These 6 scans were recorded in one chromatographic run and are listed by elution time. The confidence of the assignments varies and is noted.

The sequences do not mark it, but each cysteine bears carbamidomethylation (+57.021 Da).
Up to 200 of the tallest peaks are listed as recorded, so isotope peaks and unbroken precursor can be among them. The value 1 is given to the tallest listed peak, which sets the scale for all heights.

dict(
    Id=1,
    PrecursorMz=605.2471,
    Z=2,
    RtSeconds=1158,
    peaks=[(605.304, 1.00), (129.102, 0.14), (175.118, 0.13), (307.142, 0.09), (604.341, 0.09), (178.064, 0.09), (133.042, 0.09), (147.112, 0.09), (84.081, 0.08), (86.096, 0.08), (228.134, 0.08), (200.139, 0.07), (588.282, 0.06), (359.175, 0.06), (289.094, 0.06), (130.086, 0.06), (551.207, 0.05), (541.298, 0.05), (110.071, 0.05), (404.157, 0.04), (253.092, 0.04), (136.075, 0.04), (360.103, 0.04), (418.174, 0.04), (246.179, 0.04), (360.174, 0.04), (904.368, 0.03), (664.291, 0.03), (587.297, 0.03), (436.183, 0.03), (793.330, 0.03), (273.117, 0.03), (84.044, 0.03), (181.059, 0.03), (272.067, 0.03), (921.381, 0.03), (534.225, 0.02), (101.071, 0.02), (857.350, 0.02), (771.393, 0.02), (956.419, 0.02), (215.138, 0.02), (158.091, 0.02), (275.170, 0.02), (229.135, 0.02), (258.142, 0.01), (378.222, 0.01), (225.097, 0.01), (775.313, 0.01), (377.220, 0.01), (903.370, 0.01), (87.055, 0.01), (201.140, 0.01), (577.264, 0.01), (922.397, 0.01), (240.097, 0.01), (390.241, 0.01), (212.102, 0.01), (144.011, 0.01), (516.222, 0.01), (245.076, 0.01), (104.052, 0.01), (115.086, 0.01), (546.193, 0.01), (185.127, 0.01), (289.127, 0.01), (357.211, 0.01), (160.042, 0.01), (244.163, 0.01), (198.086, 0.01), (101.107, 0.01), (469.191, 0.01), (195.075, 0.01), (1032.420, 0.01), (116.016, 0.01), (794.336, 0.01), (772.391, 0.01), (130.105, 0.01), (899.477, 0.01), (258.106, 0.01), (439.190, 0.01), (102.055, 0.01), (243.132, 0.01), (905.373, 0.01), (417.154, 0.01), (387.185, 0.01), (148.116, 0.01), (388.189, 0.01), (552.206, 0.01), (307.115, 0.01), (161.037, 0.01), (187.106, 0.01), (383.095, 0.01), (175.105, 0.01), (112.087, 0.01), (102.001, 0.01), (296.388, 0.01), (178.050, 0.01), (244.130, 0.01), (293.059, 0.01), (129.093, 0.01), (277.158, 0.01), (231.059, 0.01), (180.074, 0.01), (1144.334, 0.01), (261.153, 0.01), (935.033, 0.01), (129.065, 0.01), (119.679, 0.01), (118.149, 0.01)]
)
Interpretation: none found

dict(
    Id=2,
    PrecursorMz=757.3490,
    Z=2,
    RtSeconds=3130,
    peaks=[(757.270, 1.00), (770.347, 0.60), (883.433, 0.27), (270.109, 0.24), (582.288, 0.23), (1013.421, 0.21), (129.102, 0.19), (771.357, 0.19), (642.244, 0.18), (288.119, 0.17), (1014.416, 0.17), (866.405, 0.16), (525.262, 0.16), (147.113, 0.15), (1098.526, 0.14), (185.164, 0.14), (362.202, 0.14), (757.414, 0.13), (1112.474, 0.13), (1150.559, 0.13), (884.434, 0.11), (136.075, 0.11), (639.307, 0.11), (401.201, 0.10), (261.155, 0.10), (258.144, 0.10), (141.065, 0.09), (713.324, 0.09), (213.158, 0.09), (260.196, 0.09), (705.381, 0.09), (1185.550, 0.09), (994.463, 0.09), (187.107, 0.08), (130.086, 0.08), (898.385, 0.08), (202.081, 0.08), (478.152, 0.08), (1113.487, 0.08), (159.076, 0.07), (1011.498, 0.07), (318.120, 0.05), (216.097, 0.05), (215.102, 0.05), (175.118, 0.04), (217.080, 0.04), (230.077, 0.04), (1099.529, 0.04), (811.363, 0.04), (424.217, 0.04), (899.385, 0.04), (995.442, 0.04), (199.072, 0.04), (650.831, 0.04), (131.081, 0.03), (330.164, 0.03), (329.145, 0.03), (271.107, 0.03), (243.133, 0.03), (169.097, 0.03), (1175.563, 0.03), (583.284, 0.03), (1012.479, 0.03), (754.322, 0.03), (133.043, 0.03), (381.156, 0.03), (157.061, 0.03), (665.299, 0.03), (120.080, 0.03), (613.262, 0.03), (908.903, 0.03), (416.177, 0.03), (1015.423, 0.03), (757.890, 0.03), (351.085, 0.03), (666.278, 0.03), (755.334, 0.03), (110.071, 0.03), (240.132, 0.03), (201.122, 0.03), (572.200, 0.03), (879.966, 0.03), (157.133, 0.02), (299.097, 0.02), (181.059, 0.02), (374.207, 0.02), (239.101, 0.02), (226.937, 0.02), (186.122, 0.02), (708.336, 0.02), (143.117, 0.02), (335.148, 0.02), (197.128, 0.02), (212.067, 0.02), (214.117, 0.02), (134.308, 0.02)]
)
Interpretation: VN(deam)NSSQIGMGYSQK (probable, 95%)
Elemental formula: C62H100N18O24S
Labelled peaks:
* 147.113 = y1
* 362.202 = y3
* 525.262 = y4
* 582.288 = y5
* 713.324 = y6
* 770.347 = y7
* 883.433 = y8
* 1011.498 = y9
* 1098.526 = y10
* 1185.550 = y11
* 215.102 = b2
* 329.145 = b3
* 416.177 = b4
* 129.102 = y1-H2O
* 130.086 = y1-NH3
* 258.144 = y2-NH3
* 866.405 = y8-NH3
* 994.463 = y9-NH3
* 613.262 = b6-H2O
* 187.107 = a2
* 202.081 = int(NS)
* 216.097 = int(SQ)
* 230.077 = int(N(deam)N)
* 136.075 = Y immonium
* 771.357 = y7 M+1
* 884.434 = y8 M+1
* 1099.529 = y10 M+1

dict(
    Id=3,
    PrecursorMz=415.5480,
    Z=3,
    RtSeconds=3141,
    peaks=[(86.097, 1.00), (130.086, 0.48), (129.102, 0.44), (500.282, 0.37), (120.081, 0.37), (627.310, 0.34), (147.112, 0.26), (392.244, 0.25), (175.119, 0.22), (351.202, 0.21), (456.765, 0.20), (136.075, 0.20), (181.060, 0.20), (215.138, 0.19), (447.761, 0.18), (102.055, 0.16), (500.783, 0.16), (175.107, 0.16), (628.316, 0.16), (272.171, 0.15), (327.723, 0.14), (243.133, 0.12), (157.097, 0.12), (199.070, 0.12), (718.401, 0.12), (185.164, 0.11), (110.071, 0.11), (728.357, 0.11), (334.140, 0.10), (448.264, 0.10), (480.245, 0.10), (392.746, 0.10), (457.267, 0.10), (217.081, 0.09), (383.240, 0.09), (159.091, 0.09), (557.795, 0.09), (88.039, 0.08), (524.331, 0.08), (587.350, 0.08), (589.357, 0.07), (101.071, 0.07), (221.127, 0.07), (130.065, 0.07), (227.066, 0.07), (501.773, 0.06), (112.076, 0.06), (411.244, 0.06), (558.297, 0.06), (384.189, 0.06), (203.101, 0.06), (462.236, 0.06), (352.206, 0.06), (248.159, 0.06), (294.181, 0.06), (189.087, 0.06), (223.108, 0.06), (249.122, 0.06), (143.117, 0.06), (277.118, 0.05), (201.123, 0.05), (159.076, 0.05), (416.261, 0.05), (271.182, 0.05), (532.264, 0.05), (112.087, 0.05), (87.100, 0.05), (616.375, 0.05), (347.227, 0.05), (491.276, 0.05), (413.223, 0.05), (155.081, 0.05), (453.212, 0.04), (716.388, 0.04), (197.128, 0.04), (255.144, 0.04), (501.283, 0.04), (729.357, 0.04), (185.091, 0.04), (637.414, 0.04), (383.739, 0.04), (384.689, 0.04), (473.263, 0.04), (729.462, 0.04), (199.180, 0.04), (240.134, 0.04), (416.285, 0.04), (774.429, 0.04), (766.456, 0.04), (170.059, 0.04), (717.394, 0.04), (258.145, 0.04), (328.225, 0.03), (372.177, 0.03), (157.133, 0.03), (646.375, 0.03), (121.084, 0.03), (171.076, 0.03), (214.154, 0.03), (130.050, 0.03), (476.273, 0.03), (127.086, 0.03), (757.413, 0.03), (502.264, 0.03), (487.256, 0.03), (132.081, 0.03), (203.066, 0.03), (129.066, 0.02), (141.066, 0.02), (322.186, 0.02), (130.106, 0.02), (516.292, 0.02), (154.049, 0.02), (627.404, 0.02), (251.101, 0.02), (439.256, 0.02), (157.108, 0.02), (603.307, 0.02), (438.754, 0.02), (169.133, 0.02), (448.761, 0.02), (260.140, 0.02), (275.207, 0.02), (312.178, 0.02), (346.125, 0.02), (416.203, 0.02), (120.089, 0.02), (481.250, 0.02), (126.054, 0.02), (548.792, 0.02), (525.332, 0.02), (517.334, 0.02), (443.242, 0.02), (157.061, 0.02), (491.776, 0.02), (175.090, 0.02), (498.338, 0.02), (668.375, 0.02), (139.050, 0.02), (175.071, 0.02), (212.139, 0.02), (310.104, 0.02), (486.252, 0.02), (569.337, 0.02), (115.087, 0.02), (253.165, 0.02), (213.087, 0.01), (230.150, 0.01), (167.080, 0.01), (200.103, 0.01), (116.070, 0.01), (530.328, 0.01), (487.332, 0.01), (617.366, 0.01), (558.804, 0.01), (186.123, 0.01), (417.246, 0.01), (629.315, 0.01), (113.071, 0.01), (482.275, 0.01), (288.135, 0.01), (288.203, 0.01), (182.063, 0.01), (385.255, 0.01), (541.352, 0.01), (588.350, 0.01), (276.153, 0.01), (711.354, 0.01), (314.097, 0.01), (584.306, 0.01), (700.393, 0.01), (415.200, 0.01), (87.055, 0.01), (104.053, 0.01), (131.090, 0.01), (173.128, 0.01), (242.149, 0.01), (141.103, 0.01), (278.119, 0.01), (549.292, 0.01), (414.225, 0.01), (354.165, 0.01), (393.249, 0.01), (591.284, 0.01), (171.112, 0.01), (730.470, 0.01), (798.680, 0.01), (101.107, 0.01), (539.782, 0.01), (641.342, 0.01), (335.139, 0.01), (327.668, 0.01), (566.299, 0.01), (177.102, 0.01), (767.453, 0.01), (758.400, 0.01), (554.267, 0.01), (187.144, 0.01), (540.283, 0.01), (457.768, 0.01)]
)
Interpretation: EDSEELLRPR at M+1 (confident, 99%)
Elemental formula: C51H86N16O20
Labelled peaks:
* 175.119 = y1
* 272.171 = y2
* 541.352 = y4
* 271.182 = y4^2
* 327.723 = y5^2
* 392.244 = y6^2
* 456.765 = y7^2
* 500.282 = y8^2
* 557.795 = y9^2
* 157.108 = y1-H2O
* 255.144 = y2-NH3
* 411.244 = y3-NH3
* 524.331 = y4-NH3
* 637.414 = y5-NH3
* 766.456 = y6-NH3
* 383.240 = y6-H2O^2
* 447.761 = y7-H2O^2
* 491.276 = y8-H2O^2
* 548.792 = y9-H2O^2
* 227.066 = b2-H2O
* 314.097 = b3-H2O
* 102.055 = a1
* 217.081 = a2
* 346.125 = int(SEE)
* 354.165 = int(EEL-H2O)
* 372.177 = int(EEL)
* 86.097 = L/I immonium
* 88.039 = D immonium
* 112.087 = R-NH3 immonium
* 87.100 = L/I immonium M+1
* 328.225 = y5^2 M+1
* 383.739 = y6-H2O^2 M+1
* 392.746 = y6^2 M+1
* 393.249 = y6^2 M+2
* 448.264 = y7-H2O^2 M+1
* 448.761 = y7-H2O^2 M+2
* 457.267 = y7^2 M+1
* 457.768 = y7^2 M+2
* 491.776 = y8-H2O^2 M+1
* 500.783 = y8^2 M+1
* 501.283 = y8^2 M+2
* 525.332 = y4-NH3 M+1
* 549.292 = y9-H2O^2 M+1
* 558.297 = y9^2 M+1
* 558.804 = y9^2 M+2

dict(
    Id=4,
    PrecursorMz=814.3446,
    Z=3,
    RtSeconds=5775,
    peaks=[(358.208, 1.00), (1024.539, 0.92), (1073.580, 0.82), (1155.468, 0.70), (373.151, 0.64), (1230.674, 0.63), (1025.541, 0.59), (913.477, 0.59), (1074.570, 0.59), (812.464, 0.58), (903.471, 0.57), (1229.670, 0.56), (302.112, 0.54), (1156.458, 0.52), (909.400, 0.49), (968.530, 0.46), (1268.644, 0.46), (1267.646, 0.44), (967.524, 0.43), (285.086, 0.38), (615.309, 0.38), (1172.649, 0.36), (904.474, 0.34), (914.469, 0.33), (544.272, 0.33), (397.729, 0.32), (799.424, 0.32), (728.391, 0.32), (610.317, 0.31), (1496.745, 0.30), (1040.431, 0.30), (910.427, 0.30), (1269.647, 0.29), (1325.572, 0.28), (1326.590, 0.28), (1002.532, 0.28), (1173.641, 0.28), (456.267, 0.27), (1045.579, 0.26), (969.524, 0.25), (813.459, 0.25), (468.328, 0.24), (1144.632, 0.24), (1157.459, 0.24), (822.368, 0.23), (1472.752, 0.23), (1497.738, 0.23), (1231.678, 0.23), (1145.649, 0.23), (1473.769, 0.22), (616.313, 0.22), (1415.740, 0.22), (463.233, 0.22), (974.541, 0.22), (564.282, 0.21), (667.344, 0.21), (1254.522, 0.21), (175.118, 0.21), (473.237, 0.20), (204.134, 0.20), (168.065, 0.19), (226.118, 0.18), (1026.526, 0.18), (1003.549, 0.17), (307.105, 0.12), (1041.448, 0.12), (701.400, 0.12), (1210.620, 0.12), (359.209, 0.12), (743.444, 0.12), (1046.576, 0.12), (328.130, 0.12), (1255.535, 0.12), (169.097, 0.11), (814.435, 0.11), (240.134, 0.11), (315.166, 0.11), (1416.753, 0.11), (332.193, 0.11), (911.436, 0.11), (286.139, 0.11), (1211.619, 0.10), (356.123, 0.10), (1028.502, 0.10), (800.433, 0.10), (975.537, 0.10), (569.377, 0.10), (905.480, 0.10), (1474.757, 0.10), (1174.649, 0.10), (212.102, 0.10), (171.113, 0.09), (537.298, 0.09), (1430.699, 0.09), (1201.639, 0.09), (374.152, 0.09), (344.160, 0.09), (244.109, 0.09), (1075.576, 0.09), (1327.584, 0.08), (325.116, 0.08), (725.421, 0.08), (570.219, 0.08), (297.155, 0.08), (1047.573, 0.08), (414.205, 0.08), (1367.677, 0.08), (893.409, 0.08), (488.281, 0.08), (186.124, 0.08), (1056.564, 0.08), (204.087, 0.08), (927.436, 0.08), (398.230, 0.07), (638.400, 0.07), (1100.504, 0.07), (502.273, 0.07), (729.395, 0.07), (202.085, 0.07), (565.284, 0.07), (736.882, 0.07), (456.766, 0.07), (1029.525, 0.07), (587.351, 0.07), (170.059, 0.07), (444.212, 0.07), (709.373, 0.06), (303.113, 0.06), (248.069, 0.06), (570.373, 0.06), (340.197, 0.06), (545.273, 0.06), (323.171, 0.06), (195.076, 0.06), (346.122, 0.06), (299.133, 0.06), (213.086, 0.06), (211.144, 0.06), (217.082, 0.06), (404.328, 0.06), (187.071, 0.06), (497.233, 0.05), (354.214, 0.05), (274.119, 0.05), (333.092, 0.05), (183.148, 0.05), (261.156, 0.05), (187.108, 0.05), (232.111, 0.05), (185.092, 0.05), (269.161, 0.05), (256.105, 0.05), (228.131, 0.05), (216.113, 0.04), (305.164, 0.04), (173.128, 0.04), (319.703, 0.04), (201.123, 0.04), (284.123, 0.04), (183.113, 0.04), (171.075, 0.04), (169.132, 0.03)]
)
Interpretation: CSSYSGSSFN(deam)TSFDPDNVAIER (likely, 75%); or CSSYSGSSFNTSFDPDNVAIER at M+1 (unlikely, 5%)
A deamidated peptide is hard to tell from a heavier isotope of the unmodified one.
Labelled peaks (top candidate):
* 175.118 = y1
* 488.281 = y4
* 587.351 = y5
* 701.400 = y6
* 913.477 = y8
* 1028.502 = y9
* 248.069 = b2
* 307.105 = a3

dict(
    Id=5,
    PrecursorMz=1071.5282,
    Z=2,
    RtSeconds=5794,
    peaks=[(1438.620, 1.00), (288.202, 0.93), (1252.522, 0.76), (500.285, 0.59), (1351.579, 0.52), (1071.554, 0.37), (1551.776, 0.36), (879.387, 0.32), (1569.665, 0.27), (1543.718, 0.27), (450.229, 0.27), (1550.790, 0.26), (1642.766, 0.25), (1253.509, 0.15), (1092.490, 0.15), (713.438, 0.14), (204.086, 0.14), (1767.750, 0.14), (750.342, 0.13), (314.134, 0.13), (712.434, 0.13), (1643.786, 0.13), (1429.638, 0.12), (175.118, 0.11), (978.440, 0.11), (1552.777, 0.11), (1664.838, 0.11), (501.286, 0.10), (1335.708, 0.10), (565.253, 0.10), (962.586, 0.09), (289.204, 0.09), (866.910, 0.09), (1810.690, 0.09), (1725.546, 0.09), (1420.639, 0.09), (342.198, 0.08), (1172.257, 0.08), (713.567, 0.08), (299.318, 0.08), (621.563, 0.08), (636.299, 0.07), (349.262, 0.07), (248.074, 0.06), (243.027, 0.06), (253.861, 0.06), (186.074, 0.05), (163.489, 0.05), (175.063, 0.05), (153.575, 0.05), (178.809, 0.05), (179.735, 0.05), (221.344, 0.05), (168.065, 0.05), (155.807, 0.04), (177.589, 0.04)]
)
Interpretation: GMTSTLSEQ(deam)EDHILVPDLR (probable, 90%)
Elemental formula: C90H148N24O34S
Labelled peaks:
* 175.118 = y1
* 288.202 = y2
* 500.285 = y4
* 712.434 = y6
* 962.586 = y8
* 1335.708 = y11
* 1551.776 = y13
* 1664.838 = y14
* 1543.718 = b14
* 1642.766 = b15
* 289.204 = y2 M+1
* 501.286 = y4 M+1
* 1552.777 = y13 M+1

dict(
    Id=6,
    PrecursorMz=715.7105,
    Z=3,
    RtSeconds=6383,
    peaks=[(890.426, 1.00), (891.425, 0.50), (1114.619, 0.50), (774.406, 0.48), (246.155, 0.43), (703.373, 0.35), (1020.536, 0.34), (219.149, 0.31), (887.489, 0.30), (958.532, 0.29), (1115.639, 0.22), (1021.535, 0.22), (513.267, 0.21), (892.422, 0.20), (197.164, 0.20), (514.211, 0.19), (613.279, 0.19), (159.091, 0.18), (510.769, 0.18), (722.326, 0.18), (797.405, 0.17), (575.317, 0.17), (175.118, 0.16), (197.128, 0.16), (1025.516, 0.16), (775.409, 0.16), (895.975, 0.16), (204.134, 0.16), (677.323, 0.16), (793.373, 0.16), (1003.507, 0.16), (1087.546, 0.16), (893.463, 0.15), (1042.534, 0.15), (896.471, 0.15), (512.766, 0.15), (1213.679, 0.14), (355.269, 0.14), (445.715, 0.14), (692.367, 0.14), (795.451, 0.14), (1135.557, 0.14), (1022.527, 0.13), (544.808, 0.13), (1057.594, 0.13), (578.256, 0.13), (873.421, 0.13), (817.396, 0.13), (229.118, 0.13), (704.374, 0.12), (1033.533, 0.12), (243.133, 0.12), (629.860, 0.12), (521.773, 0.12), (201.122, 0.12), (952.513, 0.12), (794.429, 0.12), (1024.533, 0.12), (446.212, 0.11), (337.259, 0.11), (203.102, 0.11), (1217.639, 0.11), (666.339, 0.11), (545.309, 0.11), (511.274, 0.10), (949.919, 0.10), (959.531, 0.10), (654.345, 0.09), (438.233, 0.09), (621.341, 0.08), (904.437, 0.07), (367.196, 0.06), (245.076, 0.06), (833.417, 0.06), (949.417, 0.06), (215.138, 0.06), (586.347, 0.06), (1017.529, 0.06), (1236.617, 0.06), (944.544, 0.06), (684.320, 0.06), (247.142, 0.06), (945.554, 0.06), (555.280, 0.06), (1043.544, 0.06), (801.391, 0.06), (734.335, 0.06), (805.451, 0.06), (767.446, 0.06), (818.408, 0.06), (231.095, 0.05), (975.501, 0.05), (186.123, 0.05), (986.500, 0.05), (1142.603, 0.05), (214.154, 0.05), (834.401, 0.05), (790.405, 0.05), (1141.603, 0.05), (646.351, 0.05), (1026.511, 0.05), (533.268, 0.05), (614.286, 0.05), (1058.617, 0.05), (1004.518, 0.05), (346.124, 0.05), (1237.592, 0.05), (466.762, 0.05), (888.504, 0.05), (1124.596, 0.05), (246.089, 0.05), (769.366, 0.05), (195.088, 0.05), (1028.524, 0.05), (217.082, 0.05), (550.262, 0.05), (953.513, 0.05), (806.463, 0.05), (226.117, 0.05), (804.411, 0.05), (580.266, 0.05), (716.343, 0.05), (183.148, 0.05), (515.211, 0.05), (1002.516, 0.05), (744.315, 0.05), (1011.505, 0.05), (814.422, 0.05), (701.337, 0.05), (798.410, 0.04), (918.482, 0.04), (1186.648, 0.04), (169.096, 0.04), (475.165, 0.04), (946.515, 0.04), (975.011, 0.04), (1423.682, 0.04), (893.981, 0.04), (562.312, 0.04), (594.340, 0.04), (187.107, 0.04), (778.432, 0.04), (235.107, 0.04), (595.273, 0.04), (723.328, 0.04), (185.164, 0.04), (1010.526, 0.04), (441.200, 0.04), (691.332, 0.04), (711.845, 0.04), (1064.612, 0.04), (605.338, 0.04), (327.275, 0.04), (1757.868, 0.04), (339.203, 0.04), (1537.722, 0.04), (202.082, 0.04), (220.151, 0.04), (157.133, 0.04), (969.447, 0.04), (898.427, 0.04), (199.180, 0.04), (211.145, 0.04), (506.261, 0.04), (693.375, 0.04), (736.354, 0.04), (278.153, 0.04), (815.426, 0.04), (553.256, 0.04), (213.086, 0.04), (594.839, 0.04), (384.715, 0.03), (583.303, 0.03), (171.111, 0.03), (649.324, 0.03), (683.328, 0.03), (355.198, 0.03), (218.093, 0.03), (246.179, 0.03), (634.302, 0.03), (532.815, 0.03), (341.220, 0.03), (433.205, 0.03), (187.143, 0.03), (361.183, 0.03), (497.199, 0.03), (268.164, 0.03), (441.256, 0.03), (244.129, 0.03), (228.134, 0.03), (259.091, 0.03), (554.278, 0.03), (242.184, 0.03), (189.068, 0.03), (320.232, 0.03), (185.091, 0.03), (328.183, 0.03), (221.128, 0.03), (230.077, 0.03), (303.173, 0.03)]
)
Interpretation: QLSKDEIIDVIPASEEVMK at M+1 (probable, 85%)
Elemental formula: C93H158N22O33S
Labelled peaks:
* 278.153 = y2
* 506.261 = y4
* 722.326 = y6
* 793.373 = y7
* 890.426 = y8
* 445.715 = y8^2
* 1003.507 = y9
* 701.337 = b6
* 814.422 = b7
* 1042.534 = b9
* 521.773 = b9^2
* 1141.603 = b10
* 555.280 = b5-NH3
* 683.328 = b6-H2O
* 684.320 = b6-NH3
* 797.405 = b7-NH3
* 1024.533 = b9-H2O
* 1025.516 = b9-NH3
* 512.766 = b9-H2O^2
* 703.373 = b13-NH3^2
* 214.154 = a2
* 328.183 = int(IDV)
* 346.124 = int(SEE)
* 514.211 = int(PASEE)
* 613.279 = int(PASEEV)
* 513.267 = b9-H2O^2 M+1
* 515.211 = int(PASEE) M+1
* 614.286 = int(PASEEV) M+1
* 723.328 = y6 M+1
* 798.410 = b7-NH3 M+1
* 815.426 = b7 M+1
* 891.425 = y8 M+1
* 892.422 = y8 M+2
* 1004.518 = y9 M+1
* 1026.511 = b9-NH3 M+1
* 1043.544 = b9 M+1
* 1142.603 = b10 M+1

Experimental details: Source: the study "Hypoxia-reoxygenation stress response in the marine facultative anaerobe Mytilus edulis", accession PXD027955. The sample was obtained from Mytilus edulis. The study tests how isolated mitochondria of the blue mussel respond to acute hypoxia-reoxygenation stress (10 min anoxia then 15 min reoxygenation) compared with normoxic controls. Enriched mitochondrial phosphoproteins were analysed by label-free LC-MS/MS in five biological replicates per condition. Sample conditions: material: digestive gland mitochondria; extract: phosphoprotein enrichment; treatment: hypoxia-reoxygenation (10 min anoxia, 15 min reoxygenation). The digestion used trypsin. Data were collected on Q Exactive.